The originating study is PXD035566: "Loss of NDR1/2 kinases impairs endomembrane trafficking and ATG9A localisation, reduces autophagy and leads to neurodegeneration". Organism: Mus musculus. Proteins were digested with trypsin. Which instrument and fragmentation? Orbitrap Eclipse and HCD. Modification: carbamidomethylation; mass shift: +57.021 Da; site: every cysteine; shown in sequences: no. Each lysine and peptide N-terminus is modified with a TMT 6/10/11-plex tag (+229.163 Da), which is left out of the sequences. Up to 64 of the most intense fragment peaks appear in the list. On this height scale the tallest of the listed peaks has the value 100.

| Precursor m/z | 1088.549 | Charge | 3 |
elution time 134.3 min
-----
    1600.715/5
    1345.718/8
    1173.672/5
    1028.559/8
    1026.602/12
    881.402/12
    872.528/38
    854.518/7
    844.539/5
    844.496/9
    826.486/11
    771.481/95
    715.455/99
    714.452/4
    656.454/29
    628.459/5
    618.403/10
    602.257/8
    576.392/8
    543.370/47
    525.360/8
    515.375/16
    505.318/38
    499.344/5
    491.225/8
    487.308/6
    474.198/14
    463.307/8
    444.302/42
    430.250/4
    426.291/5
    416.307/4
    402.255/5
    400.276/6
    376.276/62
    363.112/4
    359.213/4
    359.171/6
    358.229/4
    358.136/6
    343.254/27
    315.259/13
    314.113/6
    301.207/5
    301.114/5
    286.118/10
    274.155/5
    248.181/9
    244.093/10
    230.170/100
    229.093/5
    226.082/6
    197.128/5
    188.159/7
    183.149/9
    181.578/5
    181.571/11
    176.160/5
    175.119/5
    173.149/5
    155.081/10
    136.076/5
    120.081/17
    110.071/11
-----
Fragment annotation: 120.081 immonium F, 155.081 int PG, 229.093 int NN, 230.170 intact tag, 244.093 int DQ, 301.114 int GDQ, 315.259 a1, 343.254 b1, 358.136 int NNE, 358.229 y4(2+), 359.171 int PGFG, 363.112 int CW[Oxidation], 376.276 y1, 416.307 a2, 426.291 b2-H2O, 444.302 b2, 474.198 int PGFGD, 487.308 y2-H2O, 505.318 y2, 515.375 a3, 525.360 b3-H2O, 543.370 b3, 602.257 int PGFGDQ, 618.403 y3, 628.459 a4, 656.454 b4, 715.455 y4, 771.481 b5, 826.486 y5-H2O, 844.496 y5, 844.539 a6, 854.518 b6-H2O, 872.528 b6, 1026.602 b8, 1028.559 y6-H2O, 1173.672 b9, 1345.718 b11
Possible sequences: {"LTVIDTPGFGDQINNENCW[Oxidation]EPIEK": 0.70}
Neutral mass: 3262.625 Da